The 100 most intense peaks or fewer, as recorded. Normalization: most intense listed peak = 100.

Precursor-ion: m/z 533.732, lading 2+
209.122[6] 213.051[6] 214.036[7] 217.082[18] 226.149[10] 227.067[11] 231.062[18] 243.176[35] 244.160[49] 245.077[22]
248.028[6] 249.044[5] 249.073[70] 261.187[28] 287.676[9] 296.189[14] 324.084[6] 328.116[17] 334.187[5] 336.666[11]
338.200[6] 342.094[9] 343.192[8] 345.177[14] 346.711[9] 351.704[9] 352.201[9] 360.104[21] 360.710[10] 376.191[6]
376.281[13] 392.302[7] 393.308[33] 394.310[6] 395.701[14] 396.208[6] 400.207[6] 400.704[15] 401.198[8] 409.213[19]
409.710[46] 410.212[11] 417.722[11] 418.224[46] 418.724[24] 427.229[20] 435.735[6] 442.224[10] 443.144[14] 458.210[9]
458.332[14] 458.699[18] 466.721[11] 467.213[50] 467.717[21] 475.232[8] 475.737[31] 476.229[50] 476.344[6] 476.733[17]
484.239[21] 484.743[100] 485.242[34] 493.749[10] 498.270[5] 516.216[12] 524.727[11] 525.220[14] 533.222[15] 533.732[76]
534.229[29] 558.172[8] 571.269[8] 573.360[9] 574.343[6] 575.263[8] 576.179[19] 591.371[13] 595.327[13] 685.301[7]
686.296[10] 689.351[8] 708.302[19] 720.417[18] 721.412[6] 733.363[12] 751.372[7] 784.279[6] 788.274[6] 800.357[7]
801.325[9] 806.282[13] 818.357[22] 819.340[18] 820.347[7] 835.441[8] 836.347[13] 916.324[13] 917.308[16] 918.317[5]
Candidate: K[Label:2H(4)]QK[Label:2H(4)]T[Phospho]DEDD
Posterior probability: 99%
PTMs: a SILAC label on K1, a SILAC label on K3 and phosphorylation on T4 | Formula: C38H56[2H]8N11O22P | Share of listed intensity explained: 58% | Backbone bonds with an ion: 5 of 7 | Source protein: Prothymosin alpha (PTMA, P06454) | Order not shown by the fragments: K1-Q2, T4-D5
Fragment assignments: {"217.082": "int(DE-CO)", "227.067": "int(DE-H2O)", "231.062": "y2-H2O", "243.176": "b2-H2O", "244.160": "b2-NH3", "245.077": "int(DE)", "249.073": "y2", "261.187": "b2", "296.189": "b5-H3PO4^2", "336.666": "b5-NH3^2", "345.177": "b5^2", "360.104": "y3-H2O", "360.710": "b6-H3PO4^2", "376.281": "b3-NH3", "393.308": "b3", "394.310": "b3 13C", "418.224": "b7-H3PO4^2", "418.724": "b7-H3PO4^2 13C", "458.210": "b7-H2O^2", "458.699": "b7-NH3^2", "467.213": "b7^2", "467.717": "b7^2 13C", "476.344": "b4-H3PO4", "484.743": "parent-H3PO4^2", "485.242": "parent-H3PO4^2 13C", "524.727": "parent-H2O^2", "525.220": "parent-NH3^2", "533.732": "parent^2", "534.229": "parent^2 13C", "576.179": "y5-H3PO4", "591.371": "b5-H3PO4", "689.351": "b5", "708.302": "y6-H3PO4", "720.417": "b6-H3PO4", "788.274": "y6-H2O", "806.282": "y6", "835.441": "b7-H3PO4", "836.347": "y7-H3PO4", "916.324": "y7-H2O", "917.308": "y7-NH3", "918.317": "y7-NH3 13C"}

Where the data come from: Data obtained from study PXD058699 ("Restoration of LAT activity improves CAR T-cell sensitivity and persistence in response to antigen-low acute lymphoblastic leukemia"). Source species: Homo sapiens. Sample conditions: strain: Jurkat (CD22BBz CAR clone) co-incubated with NALM6; material: cells; time: 15 min co-incubation; extract: phosphopeptides (TiO2 and Fe-NTA enrichment); fraction: high pH fraction 11. Protein digestion was performed with trypsin. The measurements used Q Exactive HF-X as the mass spectrometer and HCD for fragmentation.